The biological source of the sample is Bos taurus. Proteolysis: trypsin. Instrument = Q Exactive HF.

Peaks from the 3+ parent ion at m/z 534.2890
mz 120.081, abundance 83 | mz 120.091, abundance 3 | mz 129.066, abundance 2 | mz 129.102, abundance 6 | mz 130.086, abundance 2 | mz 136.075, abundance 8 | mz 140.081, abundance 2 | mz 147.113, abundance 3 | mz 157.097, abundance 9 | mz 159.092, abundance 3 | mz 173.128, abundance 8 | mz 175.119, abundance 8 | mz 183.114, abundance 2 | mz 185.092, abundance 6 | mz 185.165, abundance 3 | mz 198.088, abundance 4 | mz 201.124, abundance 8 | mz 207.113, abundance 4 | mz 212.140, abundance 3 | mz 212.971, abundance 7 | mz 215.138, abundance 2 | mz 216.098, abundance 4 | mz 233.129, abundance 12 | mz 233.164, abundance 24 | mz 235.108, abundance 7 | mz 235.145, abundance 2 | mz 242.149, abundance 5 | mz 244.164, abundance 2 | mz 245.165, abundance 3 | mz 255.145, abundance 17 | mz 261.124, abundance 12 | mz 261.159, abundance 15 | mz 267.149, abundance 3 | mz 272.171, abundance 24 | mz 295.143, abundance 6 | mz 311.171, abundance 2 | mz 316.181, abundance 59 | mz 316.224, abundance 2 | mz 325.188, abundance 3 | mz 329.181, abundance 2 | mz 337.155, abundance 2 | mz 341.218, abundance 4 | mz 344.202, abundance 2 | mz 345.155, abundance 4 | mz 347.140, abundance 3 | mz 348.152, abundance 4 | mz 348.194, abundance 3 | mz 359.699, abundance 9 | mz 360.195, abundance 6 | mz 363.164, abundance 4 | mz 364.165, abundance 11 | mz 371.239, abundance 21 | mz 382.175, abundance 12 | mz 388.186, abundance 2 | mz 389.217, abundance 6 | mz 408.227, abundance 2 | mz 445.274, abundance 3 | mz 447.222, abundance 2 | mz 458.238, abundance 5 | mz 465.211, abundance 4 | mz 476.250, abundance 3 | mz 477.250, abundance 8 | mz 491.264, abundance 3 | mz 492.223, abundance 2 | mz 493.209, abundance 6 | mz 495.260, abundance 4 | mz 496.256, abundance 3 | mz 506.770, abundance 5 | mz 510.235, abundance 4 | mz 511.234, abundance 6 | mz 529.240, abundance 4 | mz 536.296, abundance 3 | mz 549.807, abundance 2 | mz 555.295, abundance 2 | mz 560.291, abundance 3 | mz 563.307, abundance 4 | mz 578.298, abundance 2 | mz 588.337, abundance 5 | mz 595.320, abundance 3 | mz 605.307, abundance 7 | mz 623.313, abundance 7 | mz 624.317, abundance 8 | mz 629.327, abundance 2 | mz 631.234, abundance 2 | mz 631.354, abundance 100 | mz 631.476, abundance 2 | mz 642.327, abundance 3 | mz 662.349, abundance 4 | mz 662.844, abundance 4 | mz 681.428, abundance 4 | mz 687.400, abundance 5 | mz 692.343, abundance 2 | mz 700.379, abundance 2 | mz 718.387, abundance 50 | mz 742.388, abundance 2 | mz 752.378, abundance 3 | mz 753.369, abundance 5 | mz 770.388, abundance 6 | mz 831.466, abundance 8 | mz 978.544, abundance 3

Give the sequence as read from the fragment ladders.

The neutral mass of the precursor (m/z 534.2890, 3+) is 1599.845 Da.

Start at 19.018 (water plus a proton) and follow the y series from the C-terminus:
y1 175.119: +156.101 = R
y2 272.171: +97.052 = P
y3 371.239: +99.068 = V
y5 631.354: +260.115 = a gap that fits L/I + M(+15.99), or P + Y (order open)
y6 718.387: +87.033 = S
y7 831.466: +113.079 = L/I
y8 978.544: +147.078 = F
Going from the last y ion to the whole peptide (MH+): 622.31 = a gap of unknown composition

b ladder (N-terminus first), start = proton (1.007):
b2 261.159: +260.152 = a gap that fits F + L/I (order open)
b3 389.217: +128.058 = Q
b4 476.250: +87.033 = S
b5 623.313: +147.063 = F
b6 770.388: +147.075 = F

So far the sequence reads [260.152]QSFFLS[260.115]VPR, with masses in place of the unread parts. Mass does not tell L from I, so L stands for either.

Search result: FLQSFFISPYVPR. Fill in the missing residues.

260.152: FL, 260.152 by calculation
260.115: PY, 260.116 by calculation
Peptide mass: 1599.845 Da (calculated).

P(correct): 0.99
Ions assigned: 175.119 -> y1; 272.171 -> y2; 371.239 -> y3; 631.354 -> y5; 316.181 -> y5²⁺; 718.387 -> y6; 359.699 -> y6²⁺; 831.466 -> y7; 978.544 -> y8; 563.307 -> y9²⁺; 261.159 -> b2; 389.217 -> b3; 476.250 -> b4; 623.313 -> b5; 770.388 -> b6; 255.145 -> y2-NH3; 700.379 -> y6-H2O; 458.238 -> b4-H2O; 605.307 -> b5-H2O; 752.378 -> b6-H2O; 233.164 -> a2; 595.320 -> a5; 742.388 -> a6; 157.097 -> int. SP-CO; 173.128 -> int. IS-CO; 183.114 -> int. IS-H2O; 185.092 -> int. SP; 198.088 -> int. QS-H2O; 201.124 -> int. IS; 207.113 -> int. SF-CO; 216.098 -> int. QS; 233.129 -> int. PY-CO; 235.108 -> int. SF; 242.149 -> int. LQ; 261.124 -> int. PY; 267.149 -> int. FF-CO; 295.143 -> int. FF; 311.171 -> int. LQS-H2O; 329.181 -> int. LQS; 345.155 -> int. QSF-H2O; 348.152 -> int. SPY; 348.194 -> int. FIS; 363.164 -> int. QSF; 364.165 -> int. SFF-H2O; 382.175 -> int. SFF; 408.227 -> int. FFI; 447.222 -> int. SPYV; 495.260 -> int. SFFI; 510.235 -> int. QSFF; 120.081 -> imm(F); 136.075 -> imm(Y)